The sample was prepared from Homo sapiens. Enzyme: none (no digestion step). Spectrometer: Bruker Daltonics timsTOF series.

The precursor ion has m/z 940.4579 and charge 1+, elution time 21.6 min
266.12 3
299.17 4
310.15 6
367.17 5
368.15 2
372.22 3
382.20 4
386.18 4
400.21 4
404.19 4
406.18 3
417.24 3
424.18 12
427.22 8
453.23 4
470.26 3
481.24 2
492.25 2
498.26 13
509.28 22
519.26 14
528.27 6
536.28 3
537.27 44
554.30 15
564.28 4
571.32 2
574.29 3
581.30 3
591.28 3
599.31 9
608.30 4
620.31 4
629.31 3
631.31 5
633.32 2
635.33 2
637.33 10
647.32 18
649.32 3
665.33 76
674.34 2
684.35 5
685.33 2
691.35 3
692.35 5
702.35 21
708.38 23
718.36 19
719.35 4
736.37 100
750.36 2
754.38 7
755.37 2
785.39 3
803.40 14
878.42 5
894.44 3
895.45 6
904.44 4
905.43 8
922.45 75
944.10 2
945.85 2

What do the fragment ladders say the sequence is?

The precursor is at m/z 940.4579, its charge is 1+, and its neutral mass is 939.451 Da.

y ladder from the C-terminus, baseline water + proton = 19.018:
y ion 404.19: +385.17 = an unread stretch
y ion 574.29: +170.10 = possibly A + V, or G + L/I
y ion 631.31: +57.02 = G
y ion 702.35: +71.04 = A
y ion 803.40: +101.05 = T
Intact peptide (MH+) less the final y ion: 137.06 = H

b series, reading in from the N-terminus, initial value a proton (1.007):
b ion 310.15: +309.14 = an unread stretch
b ion 367.17: +57.02 = G
b ion 424.18: +57.01 = G
b ion 537.27: +113.09 = L/I
b ion 665.33: +128.06 = Q
b ion 736.37: +71.04 = A
From the final b ion to the whole peptide (MH+ minus water): 186.08 = W

The match is HTAGGLQAW (calculated mass 939.456 Da). The ladders do not distinguish L from I.

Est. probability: 99%
Fragment annotation:
  404.19 y3+
  574.29 y5+
  631.31 y6+
  702.35 y7+
  803.40 y8+
  310.15 b3+
  367.17 b4+
  424.18 b5+
  537.27 b6+
  665.33 b7+
  736.37 b8+
  386.18 y3-H2O+
  785.39 y8-H2O+
  406.18 b5-H2O+
  519.26 b6-H2O+
  647.32 b7-H2O+
  718.36 b8-H2O+
  509.28 a6+
  637.33 a7+
  708.38 a8+
  922.45 parent-H2O+
  299.17 internal GLQ
  719.35 b8-H2O+ iso1